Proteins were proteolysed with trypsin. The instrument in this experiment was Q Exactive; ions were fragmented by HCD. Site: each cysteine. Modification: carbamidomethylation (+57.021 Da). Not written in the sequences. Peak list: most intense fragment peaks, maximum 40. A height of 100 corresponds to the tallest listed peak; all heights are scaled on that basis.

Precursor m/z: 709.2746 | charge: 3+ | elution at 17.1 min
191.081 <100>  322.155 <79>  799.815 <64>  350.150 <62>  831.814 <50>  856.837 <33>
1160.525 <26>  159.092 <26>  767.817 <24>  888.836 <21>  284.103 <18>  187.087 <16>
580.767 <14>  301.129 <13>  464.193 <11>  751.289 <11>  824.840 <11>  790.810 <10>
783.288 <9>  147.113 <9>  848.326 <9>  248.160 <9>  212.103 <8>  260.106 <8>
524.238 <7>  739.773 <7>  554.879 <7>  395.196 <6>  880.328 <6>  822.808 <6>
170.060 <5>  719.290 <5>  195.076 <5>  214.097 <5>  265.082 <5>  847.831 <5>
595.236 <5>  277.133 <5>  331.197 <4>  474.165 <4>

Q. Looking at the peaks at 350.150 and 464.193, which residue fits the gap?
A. The interval measures 114.043 and matches asparagine (N), residue mass 114.043.

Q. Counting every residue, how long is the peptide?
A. 16 amino acid residues.

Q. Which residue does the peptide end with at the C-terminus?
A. Lysine (K)

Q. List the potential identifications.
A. YWNPSCECM(+15.99)SRDEM(+15.99)TK
Estimated confidence: very high, 99%

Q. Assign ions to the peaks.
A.
322.155 → a2
799.815 → y13-CH4SO^2
350.150 → b2
831.814 → y13^2
856.837 → y14-CH4SO^2
159.092 → immonium W
888.836 → y14^2
301.129 → int WN
464.193 → b3
751.289 → y12-CH4SO^2
783.288 → y12^2
147.113 → y1
248.160 → y2
212.103 → int NP
524.238 → y4
739.773 → y11^2
554.879 → y13^3
395.196 → y3
880.328 → y14-NH3^2
822.808 → y13-H2O^2
595.236 → y9^2
331.197 → y3-CH4SO
474.165 → int PSCE